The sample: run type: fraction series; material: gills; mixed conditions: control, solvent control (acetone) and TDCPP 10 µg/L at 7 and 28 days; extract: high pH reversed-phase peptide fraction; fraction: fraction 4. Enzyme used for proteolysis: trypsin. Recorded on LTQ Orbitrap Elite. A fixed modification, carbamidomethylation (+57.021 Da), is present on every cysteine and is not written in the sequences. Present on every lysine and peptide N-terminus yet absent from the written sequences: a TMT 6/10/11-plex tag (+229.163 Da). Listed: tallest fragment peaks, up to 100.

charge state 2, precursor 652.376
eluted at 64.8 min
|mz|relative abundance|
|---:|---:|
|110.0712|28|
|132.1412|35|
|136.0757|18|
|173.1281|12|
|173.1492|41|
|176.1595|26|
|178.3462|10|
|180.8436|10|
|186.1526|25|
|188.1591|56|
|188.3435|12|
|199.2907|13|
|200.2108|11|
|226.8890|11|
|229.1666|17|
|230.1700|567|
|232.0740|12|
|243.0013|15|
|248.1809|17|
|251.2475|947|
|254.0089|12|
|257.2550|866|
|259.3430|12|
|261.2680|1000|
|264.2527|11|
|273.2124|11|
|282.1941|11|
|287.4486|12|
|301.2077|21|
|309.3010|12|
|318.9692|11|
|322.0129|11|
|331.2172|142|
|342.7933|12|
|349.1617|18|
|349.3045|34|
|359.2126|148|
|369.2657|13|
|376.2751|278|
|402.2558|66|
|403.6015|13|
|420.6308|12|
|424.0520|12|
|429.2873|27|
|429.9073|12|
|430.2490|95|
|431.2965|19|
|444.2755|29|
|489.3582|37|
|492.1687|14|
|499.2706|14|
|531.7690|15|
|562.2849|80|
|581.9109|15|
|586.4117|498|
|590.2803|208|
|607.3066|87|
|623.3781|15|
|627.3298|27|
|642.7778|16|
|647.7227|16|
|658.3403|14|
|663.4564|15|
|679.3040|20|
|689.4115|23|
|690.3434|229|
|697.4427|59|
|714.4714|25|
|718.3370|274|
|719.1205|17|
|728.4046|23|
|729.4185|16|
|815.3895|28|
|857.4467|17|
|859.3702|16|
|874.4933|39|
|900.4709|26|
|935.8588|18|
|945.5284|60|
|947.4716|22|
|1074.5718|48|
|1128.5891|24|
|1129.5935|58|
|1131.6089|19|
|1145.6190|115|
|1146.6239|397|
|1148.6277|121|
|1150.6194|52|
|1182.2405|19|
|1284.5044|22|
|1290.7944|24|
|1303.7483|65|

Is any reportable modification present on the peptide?
No, there is none to report.

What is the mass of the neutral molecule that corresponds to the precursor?
1302.737 Da, calculated as (m/z − 1.00728) × 2.

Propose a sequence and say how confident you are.
EACQPLK (near certain, 99%)

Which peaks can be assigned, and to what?
  230.1700 whole tag
  331.2172 a1
  359.2126 b1
  376.2751 y1
  402.2558 a2
  430.2490 b2
  489.3582 y2
  562.2849 a3
  586.4117 y3
  590.2803 b3
  690.3434 a4
  697.4427 y4-NH3
  714.4714 y4
  718.3370 b4
  815.3895 b5
  874.4933 y5
  945.5284 y6
  1303.7483 parent

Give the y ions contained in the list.
y1, y2, y3, y4, y5 and y6.

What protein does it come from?
eIF4G (A0A140D2S1), residues 1432 to 1438 (shared; other genes: 2).